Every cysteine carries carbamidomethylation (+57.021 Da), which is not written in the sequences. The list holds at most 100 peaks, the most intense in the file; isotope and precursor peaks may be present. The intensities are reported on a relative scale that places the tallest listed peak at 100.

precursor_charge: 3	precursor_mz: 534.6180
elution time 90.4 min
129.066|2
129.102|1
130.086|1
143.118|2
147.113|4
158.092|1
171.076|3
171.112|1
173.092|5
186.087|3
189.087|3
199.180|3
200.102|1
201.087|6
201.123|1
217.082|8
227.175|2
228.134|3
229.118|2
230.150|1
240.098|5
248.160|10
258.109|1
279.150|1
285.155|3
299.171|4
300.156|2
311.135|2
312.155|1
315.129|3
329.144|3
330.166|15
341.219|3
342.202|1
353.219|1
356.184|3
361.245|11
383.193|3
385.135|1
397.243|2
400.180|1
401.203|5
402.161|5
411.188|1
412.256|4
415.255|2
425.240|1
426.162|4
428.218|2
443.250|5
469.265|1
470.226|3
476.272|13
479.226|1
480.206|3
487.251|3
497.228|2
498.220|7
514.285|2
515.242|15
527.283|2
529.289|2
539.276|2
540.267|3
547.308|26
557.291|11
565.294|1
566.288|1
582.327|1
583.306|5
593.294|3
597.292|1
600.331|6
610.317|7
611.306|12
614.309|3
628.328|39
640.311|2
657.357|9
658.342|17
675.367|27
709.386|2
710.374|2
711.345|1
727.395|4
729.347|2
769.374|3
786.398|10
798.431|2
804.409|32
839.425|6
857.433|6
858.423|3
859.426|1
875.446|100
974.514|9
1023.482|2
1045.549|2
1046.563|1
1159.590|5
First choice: TDLINAVAEQADLTK (confidence 0.99)
Molecular formula: C68H116N18O26 | Bonds covered: 13 of 14 | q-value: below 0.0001 | Neutral mass: 1600.832 Da | Residues whose order the peaks leave open: T1-D2
Explained peaks: 129.102: y1-H2O; 130.086: y1-NH3; 143.118: internal AV-CO; 147.113: y1; 158.092: internal NA-CO; 171.112: internal AV; 173.092: internal AE-CO; 186.087: internal NA; 189.087: a2; 199.180: internal LI-CO; 200.102: internal QA; 201.087: internal AE; 201.123: internal DL-CO; 217.082: b2; 227.175: internal LI; 228.134: internal IN; 229.118: internal DL; 230.150: y2-H2O; 240.098: internal EQ-H2O; 248.160: y2; 258.109: internal EQ; 285.155: internal NAV; 299.171: internal INA; 300.156: internal VAE; 311.135: internal AEQ-H2O; 312.155: b3-H2O; 315.129: internal QAD; 329.144: internal AEQ; 330.166: b3; 341.219: internal LIN; 342.202: internal DLI; 361.245: y3; 400.180: internal AEQA; 401.203: internal ADLT; 412.256: internal LINA; 415.255: a4; 425.240: b4-H2O; 443.250: b4; 476.272: y4; 539.276: b5-H2O; 540.267: b5-NH3; 547.308: y5; 557.291: b5; 600.331: a6; 610.317: b6-H2O; 611.306: b6-NH3; 628.328: b6; 657.357: y6-H2O; 658.342: y6-NH3; 675.367: y6; 709.386: b7-H2O; 710.374: b7-NH3; 727.395: b7; 786.398: y7-H2O; 798.431: b8; 804.409: y7; 857.433: y8-H2O; 858.423: y8-NH3; 859.426: y8-NH3 isotope; 875.446: y8; 974.514: y9; 1045.549: y10; 1159.590: y11

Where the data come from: Sample organism: Staphylococcus aureus. The proteins were cleaved with trypsin. MS/MS acquired on Orbitrap Fusion Lumos.